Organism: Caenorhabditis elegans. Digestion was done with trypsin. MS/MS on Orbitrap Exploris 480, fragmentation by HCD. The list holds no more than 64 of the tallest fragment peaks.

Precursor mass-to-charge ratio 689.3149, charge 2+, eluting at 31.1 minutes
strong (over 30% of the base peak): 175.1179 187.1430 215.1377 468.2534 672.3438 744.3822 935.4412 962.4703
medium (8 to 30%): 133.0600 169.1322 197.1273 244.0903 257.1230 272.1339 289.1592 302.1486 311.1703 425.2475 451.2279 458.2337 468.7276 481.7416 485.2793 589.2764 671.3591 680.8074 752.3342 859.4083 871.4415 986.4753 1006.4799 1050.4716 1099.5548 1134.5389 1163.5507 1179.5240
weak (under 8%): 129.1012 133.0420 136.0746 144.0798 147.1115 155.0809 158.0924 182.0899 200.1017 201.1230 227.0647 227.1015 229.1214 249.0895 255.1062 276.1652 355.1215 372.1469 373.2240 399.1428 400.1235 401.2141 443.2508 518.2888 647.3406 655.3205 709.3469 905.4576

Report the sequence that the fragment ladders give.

For the precursor at m/z 689.3149 in charge state 2+, the neutral mass is 1376.615 Da.

y series, read from the C-terminus, beginning at water plus a proton (19.018):
y1 175.1179: +156.1001 = R
y2 276.1652: +101.0473 = T
y4 518.2888: +242.1236 = a gap that may be E + L/I, or K + N (this step gives no order)
y5 647.3406: +129.0518 = E
y6 744.3822: +97.0416 = P
y7 859.4083: +115.0261 = D
y8 1006.4799: +147.0716 = F
y9 1134.5389: +128.0590 = Q
Mass difference, last y ion to MH+: 243.08 = a gap that may be D + Q, or E + N, or G + W (this step gives no order)

b ladder from the N-terminus, baseline proton = 1.007:
b2 244.0903: +243.0830 = a gap that may be D + Q, or E + N, or G + W (this step gives no order)
b3 372.1469: +128.0566 = Q

Reading, N- to C-terminus: [243.0830 Da]QFDPE[242.1236 Da]TR (unresolved stretches are given as masses).

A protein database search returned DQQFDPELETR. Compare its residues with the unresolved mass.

DQ accounts for the 243.0830 gap (calc. 243.086).
LE accounts for the 242.1236 gap (calc. 242.127).
Its calculated mass is 1376.621 Da, and the precursor gives 1376.615.

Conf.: 0.99
Peak identities: 158.0924 [y1-NH3]; 175.1179 [y1]; 227.0647 [b2-NH3]; 244.0903 [b2]; 276.1652 [y2]; 355.1215 [b3-NH3]; 372.1469 [b3]; 518.2888 [y4]; 647.3406 [y5]; 680.8074 [prec-NH3²⁺]; 744.3822 [y6]; 859.4083 [y7]; 1006.4799 [y8]; 1134.5389 [y9]